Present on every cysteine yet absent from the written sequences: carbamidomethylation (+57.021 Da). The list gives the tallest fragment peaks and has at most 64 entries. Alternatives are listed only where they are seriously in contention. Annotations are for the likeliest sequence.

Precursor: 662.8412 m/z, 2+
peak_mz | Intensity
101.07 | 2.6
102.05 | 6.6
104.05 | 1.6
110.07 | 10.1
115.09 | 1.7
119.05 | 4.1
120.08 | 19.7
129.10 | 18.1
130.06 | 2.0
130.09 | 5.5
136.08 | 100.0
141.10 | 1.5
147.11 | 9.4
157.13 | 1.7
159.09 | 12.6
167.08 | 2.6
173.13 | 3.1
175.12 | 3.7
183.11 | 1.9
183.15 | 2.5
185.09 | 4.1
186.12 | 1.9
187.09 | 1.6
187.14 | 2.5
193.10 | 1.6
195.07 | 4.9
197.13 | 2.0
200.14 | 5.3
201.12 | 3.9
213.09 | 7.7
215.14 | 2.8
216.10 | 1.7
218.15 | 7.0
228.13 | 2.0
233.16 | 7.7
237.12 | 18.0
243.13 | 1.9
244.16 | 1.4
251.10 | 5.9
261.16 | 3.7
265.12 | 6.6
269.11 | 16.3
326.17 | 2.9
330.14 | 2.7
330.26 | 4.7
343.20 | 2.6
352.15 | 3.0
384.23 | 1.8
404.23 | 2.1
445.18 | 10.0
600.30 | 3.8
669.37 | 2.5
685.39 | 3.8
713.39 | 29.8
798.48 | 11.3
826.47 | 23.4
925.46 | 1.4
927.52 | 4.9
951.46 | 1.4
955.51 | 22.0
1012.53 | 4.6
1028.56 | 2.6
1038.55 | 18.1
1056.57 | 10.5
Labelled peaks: 269.11: y2 +YS, 228.13: b2 +NL, 384.23: b3 +R, 600.30: b5 +DT, 713.39: b6 +L, 826.47: b7 +I, 955.51: b8 +E, 1056.57: b9 +T, 251.10: y2-H2O, 352.15: y3-H2O, 1038.55: b9-H2O, 200.14: a2, 685.39: a6, 798.48: a7, 927.52: a8, 187.14: internal TL-CO, 197.13: internal TL-H2O, 215.14: internal TL, 237.12: internal TY-CO, 243.13: internal IE, 265.12: internal TY, 102.05: Imm-E, 136.08: Imm-Y
ID: NLRDTLIETYS 99%
Molecular formula: C57H93N15O21 | Theoretical neutral mass: 1323.6670 Da | Explained intensity: 62% | Cleavages seen: 7 of 10 | Source protein: Eukaryotic translation initiation factor 6 (TIF6, A0AAV5QX28) | Location: 235-245 | Measured neutral mass: 1323.668 Da | Cleavage: one end was not made by the enzyme | Residues the ladder does not order: N1-L2, D4-T5, Y10-S11

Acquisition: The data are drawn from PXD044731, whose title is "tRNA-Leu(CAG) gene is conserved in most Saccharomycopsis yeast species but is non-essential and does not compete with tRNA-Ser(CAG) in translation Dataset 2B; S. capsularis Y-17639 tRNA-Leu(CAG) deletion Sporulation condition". The biological material was derived from Saccharomycopsis capsularis. Cells scraped from YM agar after 24 days; Preomics iST lysis, LysC/trypsin digestion, optional iST fractionation; C18 nanoLC (60 or 180 min gradient) on Q Exactive, data-dependent top-12 HCD. The sample: strain: NRRL Y-17639; genotype: tRNA-Leu(CAG) deletion; material: cells; treatment: sporulation condition; medium: YM agar; time: 24 days at 25 °C. Proteins were proteolysed with trypsin. MS/MS acquired on Q Exactive. These are deconvoluted peaks, so an ion of higher charge, the precursor included, can appear at its 1+ m/z.